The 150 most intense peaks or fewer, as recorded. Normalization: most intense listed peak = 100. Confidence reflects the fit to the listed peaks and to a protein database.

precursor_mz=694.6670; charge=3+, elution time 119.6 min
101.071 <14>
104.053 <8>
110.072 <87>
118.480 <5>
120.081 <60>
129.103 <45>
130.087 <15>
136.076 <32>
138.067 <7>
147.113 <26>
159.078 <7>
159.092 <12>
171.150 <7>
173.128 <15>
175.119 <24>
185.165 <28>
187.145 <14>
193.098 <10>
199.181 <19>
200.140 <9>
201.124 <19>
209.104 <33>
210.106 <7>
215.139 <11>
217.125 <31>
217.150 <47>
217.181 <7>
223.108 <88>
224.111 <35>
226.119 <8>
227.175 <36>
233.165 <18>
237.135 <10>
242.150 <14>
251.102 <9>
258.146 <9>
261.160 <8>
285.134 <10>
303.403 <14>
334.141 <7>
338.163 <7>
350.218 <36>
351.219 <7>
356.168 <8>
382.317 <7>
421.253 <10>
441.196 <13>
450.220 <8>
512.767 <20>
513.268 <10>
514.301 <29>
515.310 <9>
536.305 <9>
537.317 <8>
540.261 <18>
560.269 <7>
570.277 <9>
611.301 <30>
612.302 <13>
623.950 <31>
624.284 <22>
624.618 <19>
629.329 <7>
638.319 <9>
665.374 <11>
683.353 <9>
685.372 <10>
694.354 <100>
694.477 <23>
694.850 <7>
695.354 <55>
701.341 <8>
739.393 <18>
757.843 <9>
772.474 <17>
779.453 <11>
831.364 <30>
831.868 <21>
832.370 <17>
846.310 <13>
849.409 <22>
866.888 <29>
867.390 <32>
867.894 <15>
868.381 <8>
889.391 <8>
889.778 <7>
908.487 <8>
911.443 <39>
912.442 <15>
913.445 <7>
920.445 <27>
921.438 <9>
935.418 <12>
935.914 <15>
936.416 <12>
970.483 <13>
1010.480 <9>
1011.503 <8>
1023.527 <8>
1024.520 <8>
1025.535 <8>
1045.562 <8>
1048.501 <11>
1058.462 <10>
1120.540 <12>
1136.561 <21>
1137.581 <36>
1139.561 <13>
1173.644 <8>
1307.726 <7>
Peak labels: [(175.12, "y1"), (441.20, "y3"), (540.26, "y4"), (611.30, "y5"), (739.39, "y6"), (911.44, "y8"), (512.77, "y9 2+"), (1139.56, "y10"), (570.28, "y10 2+"), (757.84, "y13 2+"), (831.36, "y14 2+"), (866.89, "y15 2+"), (935.42, "y16 2+"), (623.95, "y16 3+"), (350.22, "b3"), (421.25, "b4"), (683.35, "b6"), (1058.46, "b9"), (185.17, "a2"), (334.14, "int AFD"), (104.05, "imm(M)"), (110.07, "imm(H)"), (120.08, "imm(F)"), (136.08, "imm(Y)"), (351.22, "b3 isotope"), (513.27, "y9 2+ isotope"), (612.30, "y5 isotope"), (624.28, "y16 3+ isotope"), (624.62, "y16 3+ 2nd isotope"), (831.87, "y14 2+ isotope"), (832.37, "y14 2+ 2nd isotope"), (867.39, "y15 2+ isotope"), (867.89, "y15 2+ 2nd isotope"), (912.44, "y8 isotope"), (913.45, "y8 2nd isotope"), (935.91, "y16 2+ isotope"), (936.42, "y16 2+ 2nd isotope")]
Sequence: IVHAFDMEDLGDKAVYCR
Reliability: 99%
Modified residues: none
Theoretical neutral mass: 2080.9710 Da
Precursor error: +3.9 ppm
From protein: CDGSH iron-sulfur domain-containing protein 1 (CISD1, Q9NZ45)
Protein positions: 56-73
Measured neutral mass: 2080.979 Da
Residues the ladder does not order: I1-V2, M7-E8, G11-D12, Y16-C17

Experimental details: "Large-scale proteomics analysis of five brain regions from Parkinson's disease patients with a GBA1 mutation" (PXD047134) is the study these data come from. The origin of the sample is Homo sapiens. Sample conditions: material: brain tissue; clinical group: idiopathic Parkinson's disease. The digesting enzyme was trypsin. Mass spectrometer Q Exactive HF, fragmentation HCD.